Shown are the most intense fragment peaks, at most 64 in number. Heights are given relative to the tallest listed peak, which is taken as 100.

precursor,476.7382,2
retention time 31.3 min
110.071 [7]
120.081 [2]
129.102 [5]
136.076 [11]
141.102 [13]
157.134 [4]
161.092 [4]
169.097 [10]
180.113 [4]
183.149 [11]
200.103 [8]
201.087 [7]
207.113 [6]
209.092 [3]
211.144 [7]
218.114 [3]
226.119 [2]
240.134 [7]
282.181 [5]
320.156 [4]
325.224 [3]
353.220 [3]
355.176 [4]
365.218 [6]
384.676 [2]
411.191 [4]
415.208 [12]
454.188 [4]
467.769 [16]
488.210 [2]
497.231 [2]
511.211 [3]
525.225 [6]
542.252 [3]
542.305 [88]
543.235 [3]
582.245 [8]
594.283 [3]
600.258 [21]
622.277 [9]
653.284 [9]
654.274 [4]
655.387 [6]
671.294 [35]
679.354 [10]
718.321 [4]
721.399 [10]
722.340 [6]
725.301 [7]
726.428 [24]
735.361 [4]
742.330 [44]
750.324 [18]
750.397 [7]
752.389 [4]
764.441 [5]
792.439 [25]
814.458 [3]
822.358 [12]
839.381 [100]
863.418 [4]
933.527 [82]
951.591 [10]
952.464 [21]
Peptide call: LPAAGMGHQA
Probability correct: 99%
Mods: none
Chemical formula: C40H65N13O12S
Calculated monoisotopic mass: 951.4596 Da
Precursor error: +2.3 ppm
Intensity explained: 41%
Bond coverage: 8 of 9
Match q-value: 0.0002
Protein: Formin-binding protein 4 (FNBP4, Q8N3X1)
Residues: 844-853
Species: Homo sapiens
Marked peaks: y2 (218.114) | y3 (355.176) | y5 (543.235) | y6 (600.258) | y7 (671.294) | y8 (742.330) | y9 (839.381) | b2 (211.144) | b3 (282.181) | b4 (353.220) | b8 (735.361) | b9 (863.418) | y2-18 (200.103) | y2-17 (201.087) | y8-17 (725.301) | y9-17 (822.358) | a2 (183.149) | a4 (325.224) | precursor (952.464) | PAA internal (240.134) | MGHQ internal (454.188) | imm. H (110.071)

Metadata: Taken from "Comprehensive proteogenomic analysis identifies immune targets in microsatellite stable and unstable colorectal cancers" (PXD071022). Derived from Homo sapiens. Recorded for this sample: material: primary tumor tissue (colon); clinical group: colorectal adenocarcinoma; extract: HLA class I peptides (W6/32 immunoprecipitation). No digest: the peptides were measured without adding a protease. The peptides were measured on Orbitrap Ascend.